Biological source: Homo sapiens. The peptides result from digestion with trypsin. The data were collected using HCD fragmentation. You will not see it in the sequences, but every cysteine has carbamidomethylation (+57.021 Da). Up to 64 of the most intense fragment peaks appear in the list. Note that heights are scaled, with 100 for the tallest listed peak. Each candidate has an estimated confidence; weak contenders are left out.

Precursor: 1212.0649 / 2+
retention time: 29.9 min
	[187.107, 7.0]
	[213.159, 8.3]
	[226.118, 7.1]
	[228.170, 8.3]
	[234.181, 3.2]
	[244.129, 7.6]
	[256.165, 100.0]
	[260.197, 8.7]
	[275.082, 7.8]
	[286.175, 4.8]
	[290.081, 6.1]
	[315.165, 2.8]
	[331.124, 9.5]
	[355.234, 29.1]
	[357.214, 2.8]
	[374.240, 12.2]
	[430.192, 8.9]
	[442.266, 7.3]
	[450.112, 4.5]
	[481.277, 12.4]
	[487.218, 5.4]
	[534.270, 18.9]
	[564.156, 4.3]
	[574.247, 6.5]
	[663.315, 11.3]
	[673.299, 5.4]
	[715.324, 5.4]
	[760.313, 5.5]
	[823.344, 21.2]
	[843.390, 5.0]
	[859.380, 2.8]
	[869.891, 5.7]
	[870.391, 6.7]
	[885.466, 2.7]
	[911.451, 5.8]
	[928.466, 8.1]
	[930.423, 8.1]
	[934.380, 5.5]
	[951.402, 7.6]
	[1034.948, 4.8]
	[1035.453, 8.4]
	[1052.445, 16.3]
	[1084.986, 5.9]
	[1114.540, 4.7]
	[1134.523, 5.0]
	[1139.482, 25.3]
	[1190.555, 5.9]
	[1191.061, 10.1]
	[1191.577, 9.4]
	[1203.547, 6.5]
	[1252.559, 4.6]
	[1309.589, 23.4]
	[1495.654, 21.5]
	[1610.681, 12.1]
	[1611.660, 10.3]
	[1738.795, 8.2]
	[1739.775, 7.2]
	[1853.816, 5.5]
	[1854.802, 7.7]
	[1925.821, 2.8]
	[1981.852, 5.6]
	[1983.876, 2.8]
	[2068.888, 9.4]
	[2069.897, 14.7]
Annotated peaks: VS internal 187.107; a2 228.170; DK internal 244.129; b2 256.165; y2 260.197; CN internal 275.082; VVS internal 286.175; CE internal 290.081; ADK internal 315.165; SGAD internal 331.124; b3 355.234; y3-NH3 357.214; y3 374.240; ADKD internal 430.192; b4 442.266; CEC internal 450.112; b5-H2O 481.277; y4 534.270; CECN internal 564.156; y5 663.315; y6 823.344; y15++ 869.891; y15++ 13C 870.391; b9-NH3 911.451; b9 928.466; y7-NH3 934.380; y7 951.402; y19++ 1034.948; y19++ 13C 1035.453; y8 1052.445; b11 1114.540; y9 1139.482; precursor-NH3++ 1203.547; y10 1252.559; y11 1309.589; y13 1495.654; y14 1610.681; y16 1853.816; y18 1981.852; y19 2068.888; y19 13C 2069.897
Candidates, best first:
1. (carb)-LVVSGADKDGEGLSTQCECNIK (0.99)
Monoisotopic mass: 2422.1104 Da
Precursor mass error: +2.0 ppm
Intensity explained: 78%
Source protein: Desmoglein-3 (DSG3, P32926)
Location: 235-256
Taxon: Homo sapiens
Precursor neutral mass: 2422.115 Da